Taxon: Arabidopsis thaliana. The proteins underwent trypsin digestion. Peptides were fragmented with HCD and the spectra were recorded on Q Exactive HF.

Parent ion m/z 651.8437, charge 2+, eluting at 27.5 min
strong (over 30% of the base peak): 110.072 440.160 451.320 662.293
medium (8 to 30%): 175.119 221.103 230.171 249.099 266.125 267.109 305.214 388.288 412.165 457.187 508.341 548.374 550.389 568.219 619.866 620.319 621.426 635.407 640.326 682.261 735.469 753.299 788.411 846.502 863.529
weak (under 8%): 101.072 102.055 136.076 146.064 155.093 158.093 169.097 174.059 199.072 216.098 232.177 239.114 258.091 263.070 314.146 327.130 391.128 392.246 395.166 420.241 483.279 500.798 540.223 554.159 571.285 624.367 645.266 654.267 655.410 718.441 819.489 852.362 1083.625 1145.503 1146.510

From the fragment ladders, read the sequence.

The precursor, m/z 651.8437 with charge state 2+, has neutral mass 1301.673 Da.

y ions, from the C-terminus, starting at water plus a proton (19.018):
y1 451.320: +432.302 = K(+304.21)
y2 550.389: +99.069 = V
y3 621.426: +71.037 = A
y4 735.469: +114.043 = N
y5 863.529: +128.060 = Q
From the final y ion to the whole peptide (MH+): 439.15 = an unresolved gap

b fragments, read from the N-terminus, starting with one proton (1.007):
b1 174.059: +173.052 = M with the terminal +42.01
b3 440.160: +266.101 = a gap that may be E + H (this step gives no order)
b4 568.219: +128.059 = Q
b5 682.261: +114.042 = N
b6 753.299: +71.038 = A
b7 852.362: +99.063 = V
Remaining mass between the last b ion and MH+ - H2O: 432.31 = K(+304.21)

So far the sequence reads (+42.01)-M[gap 266.101]QNAVK(+304.21), with masses in place of the unread parts.

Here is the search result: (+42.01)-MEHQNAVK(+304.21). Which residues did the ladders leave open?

266.101 Da is EH, whose residues add up to 266.102.
Calculated mass 1301.672 Da; observed 1301.673 Da.

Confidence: near certain, 99%
Peak identities:
101.07	immonium Q
102.06	immonium E
110.07	immonium H
146.06	a1
174.06	b1
239.11	int EH-CO
249.10	int EH-H2O
266.13	int HQ
267.11	int EH
305.21	whole tag
314.15	int QNA
395.17	int EHQ
412.17	a3
440.16	b3
451.32	y1
500.80	y6^2+
540.22	a4
550.39	y2
568.22	b4
621.43	y3
654.27	a5
682.26	b5
718.44	y4-NH3
735.47	y4
753.30	b6
846.50	y5-NH3
852.36	b7
863.53	y5